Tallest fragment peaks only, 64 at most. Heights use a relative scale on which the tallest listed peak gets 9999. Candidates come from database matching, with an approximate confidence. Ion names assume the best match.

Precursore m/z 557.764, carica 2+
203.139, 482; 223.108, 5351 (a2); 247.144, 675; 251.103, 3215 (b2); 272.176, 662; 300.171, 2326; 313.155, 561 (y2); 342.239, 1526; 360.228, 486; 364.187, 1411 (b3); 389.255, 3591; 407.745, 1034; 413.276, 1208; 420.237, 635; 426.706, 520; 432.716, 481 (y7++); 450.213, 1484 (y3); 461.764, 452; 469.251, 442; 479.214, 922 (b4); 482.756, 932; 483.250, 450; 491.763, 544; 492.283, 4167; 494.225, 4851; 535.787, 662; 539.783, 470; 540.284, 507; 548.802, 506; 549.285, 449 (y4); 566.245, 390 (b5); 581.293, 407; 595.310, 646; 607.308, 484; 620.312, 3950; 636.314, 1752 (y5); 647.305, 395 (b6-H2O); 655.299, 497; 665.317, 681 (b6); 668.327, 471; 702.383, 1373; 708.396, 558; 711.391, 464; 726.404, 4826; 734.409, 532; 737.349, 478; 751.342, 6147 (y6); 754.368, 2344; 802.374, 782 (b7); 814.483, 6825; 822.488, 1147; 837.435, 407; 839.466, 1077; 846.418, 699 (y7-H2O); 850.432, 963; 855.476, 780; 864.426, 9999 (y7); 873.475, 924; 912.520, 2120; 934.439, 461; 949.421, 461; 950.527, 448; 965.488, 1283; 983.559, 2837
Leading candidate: SYLDSVHFF
Conf.: 99%
Theoretical neutral mass: 1113.5131 Da | Cleavages seen: 6 of 8 | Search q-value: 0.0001 | Protein match: Histone acetyltransferase p300 (EP300, Q09472) | Position in protein: 1396-1404 | Order taken from the database: S1-Y2
Probable second peptide in the scan: KLFPDTPLAL (2+), giving 203.14 y2 | 389.26 b3 | 413.28 y4 | 702.38 b6 | 726.40 y7 | 873.48 y8 | 912.52 b8 | 983.56 b9

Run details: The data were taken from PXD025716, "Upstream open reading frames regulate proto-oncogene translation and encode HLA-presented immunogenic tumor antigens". The sample was taken from Homo sapiens. Conditions of this sample: material: CD34-enriched hematopoietic progenitor cells from mobilized blood; clinical group: benign (no hematological malignancy); extract: HLA class I peptides (W6/32 immunoaffinity); method: nano-LC-MS/MS, Orbitrap Fusion Lumos, CID, positive. Prep note: protease digestion skipped. The fragments were produced by CID.